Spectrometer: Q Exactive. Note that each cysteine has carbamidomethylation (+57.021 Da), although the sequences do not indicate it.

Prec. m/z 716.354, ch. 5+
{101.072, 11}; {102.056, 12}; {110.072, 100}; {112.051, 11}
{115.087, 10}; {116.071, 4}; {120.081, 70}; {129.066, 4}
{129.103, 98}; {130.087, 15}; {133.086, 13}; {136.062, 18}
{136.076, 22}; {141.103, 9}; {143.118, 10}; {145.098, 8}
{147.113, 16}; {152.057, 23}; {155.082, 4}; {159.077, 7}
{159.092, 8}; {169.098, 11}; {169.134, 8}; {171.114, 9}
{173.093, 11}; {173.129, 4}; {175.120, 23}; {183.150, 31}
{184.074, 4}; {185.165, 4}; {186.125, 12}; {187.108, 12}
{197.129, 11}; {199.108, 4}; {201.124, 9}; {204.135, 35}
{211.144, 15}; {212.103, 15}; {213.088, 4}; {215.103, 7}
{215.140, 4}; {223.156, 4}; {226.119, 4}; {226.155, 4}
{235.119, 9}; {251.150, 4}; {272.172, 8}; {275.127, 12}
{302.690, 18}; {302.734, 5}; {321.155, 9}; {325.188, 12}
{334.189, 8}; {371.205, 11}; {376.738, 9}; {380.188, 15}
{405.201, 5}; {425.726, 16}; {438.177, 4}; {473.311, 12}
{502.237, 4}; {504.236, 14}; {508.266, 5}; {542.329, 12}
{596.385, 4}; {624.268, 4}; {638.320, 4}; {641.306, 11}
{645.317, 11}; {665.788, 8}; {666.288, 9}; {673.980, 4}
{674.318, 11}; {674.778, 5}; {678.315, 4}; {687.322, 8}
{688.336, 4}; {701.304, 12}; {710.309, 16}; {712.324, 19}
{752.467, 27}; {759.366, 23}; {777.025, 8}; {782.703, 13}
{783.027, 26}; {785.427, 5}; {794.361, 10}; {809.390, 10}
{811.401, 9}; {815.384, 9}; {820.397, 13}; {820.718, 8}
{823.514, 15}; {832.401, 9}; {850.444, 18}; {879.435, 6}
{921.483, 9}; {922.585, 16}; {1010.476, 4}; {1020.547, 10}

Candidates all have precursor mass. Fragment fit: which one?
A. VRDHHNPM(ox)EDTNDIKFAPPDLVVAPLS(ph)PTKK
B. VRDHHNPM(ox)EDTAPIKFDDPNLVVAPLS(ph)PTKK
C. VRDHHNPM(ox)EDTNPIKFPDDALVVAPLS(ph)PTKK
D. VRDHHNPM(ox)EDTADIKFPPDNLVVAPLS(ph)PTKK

B, i.e. VRDHHNPM(ox)EDTAPIKFDDPNLVVAPLS(ph)PTKK.

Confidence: 98%
Ion assignments:
imm(E) 102.056
imm(H) 110.072
b2-17^2 120.081
y1-18 129.103
y1-17 130.087
internal AP-28 141.103
internal VA-28 143.118
internal TA-28 145.098
y1 147.113
internal TA-18 155.082
internal AP 169.098
internal VA 171.114
internal TA 173.093
internal PI-28 183.150
internal PT 199.108
internal PI 211.144
internal NP 212.103
internal DP 213.088
internal HH 275.127
internal PNL 325.188
b3 371.205
y7-98^2 376.738
b6^2 380.188
y7^2 425.726
y4 473.311
b8^2 502.237
b4 508.266
y5-98 542.329
b10^2 624.268
b5 645.317
b11-18^2 665.788
b11-17^2 666.288
b17^3 673.980
b11^2 674.778
b12-18^2 701.304
b12^2 710.309
b18^3 712.324
y7-98 752.467
b6 759.366
b20^3 782.703
b20^3 13C 783.027
b14^2 815.384
b21^3 820.397
b21^3 13C 820.718
y8-98 823.514
y7 850.444
b15^2 879.435
y8 921.483
y9-98 922.585
b17^2 1010.476
y9 1020.547